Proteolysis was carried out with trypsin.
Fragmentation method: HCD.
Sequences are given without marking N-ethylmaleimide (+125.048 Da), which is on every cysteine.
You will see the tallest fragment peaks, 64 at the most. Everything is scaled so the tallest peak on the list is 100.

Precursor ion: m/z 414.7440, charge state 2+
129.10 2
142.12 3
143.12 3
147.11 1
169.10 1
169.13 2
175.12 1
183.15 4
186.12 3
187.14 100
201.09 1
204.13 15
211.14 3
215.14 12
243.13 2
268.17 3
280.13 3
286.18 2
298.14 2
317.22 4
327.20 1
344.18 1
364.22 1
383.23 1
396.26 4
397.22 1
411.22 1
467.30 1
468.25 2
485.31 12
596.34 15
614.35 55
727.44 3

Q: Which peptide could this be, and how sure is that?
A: TIEAPLGK
Estimated confidence: 99%
Could also be: none found

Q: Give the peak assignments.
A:
y1-H2O: 129.10
y1: 147.11
internal AP: 169.10
internal PL-CO: 183.15
y2-H2O: 186.12
a2: 187.14
internal EA: 201.09
y2: 204.13
internal PL: 211.14
b2: 215.14
internal IE: 243.13
internal PLG: 268.17
internal EAP-H2O: 280.13
internal EAP: 298.14
y3: 317.22
b3: 344.18
y7++: 364.22
y4-H2O: 396.26
internal IEAP: 411.22
y5: 485.31
y6-H2O: 596.34
y6: 614.35
y7: 727.44

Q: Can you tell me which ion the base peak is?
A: At m/z 187.14 the ion is a2, which denotes the first 2 residues (TI), charge 1+, minus CO.

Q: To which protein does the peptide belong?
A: 26S proteasome regulatory subunit RPN1 (RHTO0S_01e03620g, A0A061ADM6, Rhodotorula toruloides), residues 623 to 630 (shared; other genes: 2).

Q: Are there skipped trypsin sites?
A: Count: 0.